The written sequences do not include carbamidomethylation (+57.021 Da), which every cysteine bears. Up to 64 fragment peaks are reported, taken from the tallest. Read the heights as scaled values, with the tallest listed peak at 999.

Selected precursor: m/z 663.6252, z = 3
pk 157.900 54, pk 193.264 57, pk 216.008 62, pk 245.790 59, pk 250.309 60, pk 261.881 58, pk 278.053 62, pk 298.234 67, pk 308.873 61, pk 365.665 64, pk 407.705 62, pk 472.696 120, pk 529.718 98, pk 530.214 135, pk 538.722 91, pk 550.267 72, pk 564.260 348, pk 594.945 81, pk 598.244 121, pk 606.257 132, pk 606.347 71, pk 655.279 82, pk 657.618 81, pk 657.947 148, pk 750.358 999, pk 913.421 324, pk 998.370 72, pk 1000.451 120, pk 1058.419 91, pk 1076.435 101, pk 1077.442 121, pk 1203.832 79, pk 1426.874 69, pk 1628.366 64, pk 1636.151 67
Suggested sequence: [Gln->pyro-Glu]-QDKHYGYNSYSVSNSEK
Match probability: 0.90
Modified residues: cyclisation to pyroglutamate on the N-terminus
Theoretical neutral mass: 1987.8548 Da
Precursor mass error: -0.5 ppm
Explained intensity: 63%
Bond coverage: 5 of 16
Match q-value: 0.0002
Protein match: Cathepsin B (CTSB, P07858)
Residues: 221-237
Protein's organism: Homo sapiens
Annotation: 750.358 (y7); 564.260 (y5); 913.421 (y8); 657.947 (precursor-NH3 3+); 530.214 (b9-NH3 2+); 1077.442 (b9 13C); 1000.451 (y9); 1076.435 (b9); 529.718 (b9-H2O 2+); 538.722 (b9 2+); 1058.419 (b9-H2O); 655.279 (b5); 657.618 (precursor-H2O 3+)

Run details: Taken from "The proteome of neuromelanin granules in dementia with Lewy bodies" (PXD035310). Sample: Homo sapiens. enzyme=trypsin. Instrument: Orbitrap Fusion Lumos; fragmentation: HCD.